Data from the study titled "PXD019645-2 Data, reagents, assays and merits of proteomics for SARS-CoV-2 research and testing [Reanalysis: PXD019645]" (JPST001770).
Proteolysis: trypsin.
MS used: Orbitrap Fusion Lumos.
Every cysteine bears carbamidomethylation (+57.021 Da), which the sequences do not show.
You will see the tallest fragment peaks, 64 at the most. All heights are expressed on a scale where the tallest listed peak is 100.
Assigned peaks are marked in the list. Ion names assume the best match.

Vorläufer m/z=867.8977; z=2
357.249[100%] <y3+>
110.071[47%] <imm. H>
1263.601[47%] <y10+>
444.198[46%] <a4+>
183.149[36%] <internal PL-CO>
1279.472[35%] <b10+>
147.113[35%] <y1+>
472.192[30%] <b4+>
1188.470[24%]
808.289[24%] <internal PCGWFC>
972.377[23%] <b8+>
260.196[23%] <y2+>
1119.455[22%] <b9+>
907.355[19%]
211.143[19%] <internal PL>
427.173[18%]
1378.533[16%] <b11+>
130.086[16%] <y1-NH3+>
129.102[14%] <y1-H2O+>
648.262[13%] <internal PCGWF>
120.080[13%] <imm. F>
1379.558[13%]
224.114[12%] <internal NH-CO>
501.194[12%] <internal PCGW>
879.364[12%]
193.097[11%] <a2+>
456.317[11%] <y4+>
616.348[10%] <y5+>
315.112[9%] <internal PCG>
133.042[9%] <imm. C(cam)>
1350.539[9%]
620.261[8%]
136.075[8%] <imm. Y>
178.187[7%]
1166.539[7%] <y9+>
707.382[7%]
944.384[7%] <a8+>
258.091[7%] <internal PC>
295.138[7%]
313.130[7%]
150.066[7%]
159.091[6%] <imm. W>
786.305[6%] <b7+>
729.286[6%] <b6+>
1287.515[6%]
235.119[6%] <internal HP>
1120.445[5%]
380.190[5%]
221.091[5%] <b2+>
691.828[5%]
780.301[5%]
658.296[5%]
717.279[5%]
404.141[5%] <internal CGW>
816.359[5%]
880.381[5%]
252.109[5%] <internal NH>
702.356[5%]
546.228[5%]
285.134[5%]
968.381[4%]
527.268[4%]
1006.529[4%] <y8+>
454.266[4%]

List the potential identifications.
GYNHPCGWFCVPLK - 99%

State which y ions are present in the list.
y1, y2, y3, y4, y5, y8, y9 and y10.

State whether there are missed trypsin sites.
None were missed.